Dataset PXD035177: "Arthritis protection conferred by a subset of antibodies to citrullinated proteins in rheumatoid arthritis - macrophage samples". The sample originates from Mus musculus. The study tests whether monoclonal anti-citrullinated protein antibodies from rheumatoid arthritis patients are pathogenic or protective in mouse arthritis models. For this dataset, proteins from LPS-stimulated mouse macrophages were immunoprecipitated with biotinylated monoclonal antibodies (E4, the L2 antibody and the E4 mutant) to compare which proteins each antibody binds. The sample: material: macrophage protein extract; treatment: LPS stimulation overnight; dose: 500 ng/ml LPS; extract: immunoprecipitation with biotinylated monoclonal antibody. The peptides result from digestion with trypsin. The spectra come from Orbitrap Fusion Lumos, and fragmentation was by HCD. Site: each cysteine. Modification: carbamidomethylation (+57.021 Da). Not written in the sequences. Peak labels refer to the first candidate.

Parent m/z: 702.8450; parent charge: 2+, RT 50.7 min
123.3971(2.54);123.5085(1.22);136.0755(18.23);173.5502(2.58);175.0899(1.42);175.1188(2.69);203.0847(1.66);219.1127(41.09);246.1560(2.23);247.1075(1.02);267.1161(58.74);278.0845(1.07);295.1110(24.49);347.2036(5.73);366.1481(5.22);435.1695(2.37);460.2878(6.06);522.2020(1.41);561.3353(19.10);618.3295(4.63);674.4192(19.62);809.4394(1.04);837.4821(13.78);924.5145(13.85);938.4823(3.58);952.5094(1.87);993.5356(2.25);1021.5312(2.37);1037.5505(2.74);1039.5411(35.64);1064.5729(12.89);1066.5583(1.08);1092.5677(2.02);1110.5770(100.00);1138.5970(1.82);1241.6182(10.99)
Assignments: 136.0755: imm(Y); 175.0899: internal MA-28; 175.1188: y(1); 203.0847: internal MA; 246.1560: y(2); 267.1161: a(2); 295.1110: b(2); 347.2036: y(3); 366.1481: b(3); 435.1695: b(4)-18; 460.2878: y(4); 561.3353: y(5); 674.4192: y(6); 837.4821: y(7); 952.5094: y(8); 1021.5312: y(9)-18; 1039.5411: y(9); 1092.5677: y(10)-18; 1110.5770: y(10); 1241.6182: y(11)
Top candidate: YMASS(+27.99)YLTLTAR (0.70); or YMAS(+27.99)SYLTLTAR (0.20)
Observed mass: 1403.675 Da